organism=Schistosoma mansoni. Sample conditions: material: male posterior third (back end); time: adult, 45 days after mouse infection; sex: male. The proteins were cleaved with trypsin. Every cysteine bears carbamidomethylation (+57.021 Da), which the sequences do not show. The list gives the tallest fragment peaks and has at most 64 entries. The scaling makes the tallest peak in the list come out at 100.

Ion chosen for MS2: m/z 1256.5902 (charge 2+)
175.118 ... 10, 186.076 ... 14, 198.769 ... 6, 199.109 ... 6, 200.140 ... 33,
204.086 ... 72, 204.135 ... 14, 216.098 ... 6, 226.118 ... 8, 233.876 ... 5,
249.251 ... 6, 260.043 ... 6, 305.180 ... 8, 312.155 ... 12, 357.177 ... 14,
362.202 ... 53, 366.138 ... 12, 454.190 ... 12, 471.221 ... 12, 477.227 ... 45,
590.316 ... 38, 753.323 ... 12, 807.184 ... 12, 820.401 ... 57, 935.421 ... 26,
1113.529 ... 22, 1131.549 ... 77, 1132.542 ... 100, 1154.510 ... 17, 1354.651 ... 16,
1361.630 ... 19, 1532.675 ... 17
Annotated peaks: 204.135 = y2 +GK, 305.180 = y3 +T, 362.202 = y4 +G, 477.227 = y5 +D, 590.316 = y6 +I, 820.401 = y8 +TE, 935.421 = y9 +D, 1131.549 = y11 +PV, 1113.529 = y11-H2O, 200.140 = a2, 199.109 = internal PT, 216.098 = internal TN, 226.118 = internal PQ, 312.155 = internal DPV, 357.177 = internal PTGT, 471.221 = internal PTGTN
First choice: NIPTGTNGPQTANDPVDTEIDGTGK
Estimated confidence: 90%
Modified residues: none
Elemental formula: C103H166N30O43
Precursor error: -2.6 ppm
Matched intensity: 56%
Cleavages seen: 8 of 24
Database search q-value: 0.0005
From protein: Importin subunit alpha (G4LY37)
Taxon: Schistosoma mansoni
Precursor neutral mass: 2511.166 Da
Residues whose order the peaks leave open: N1-D14, P15-V16, T18-E19, G24-K25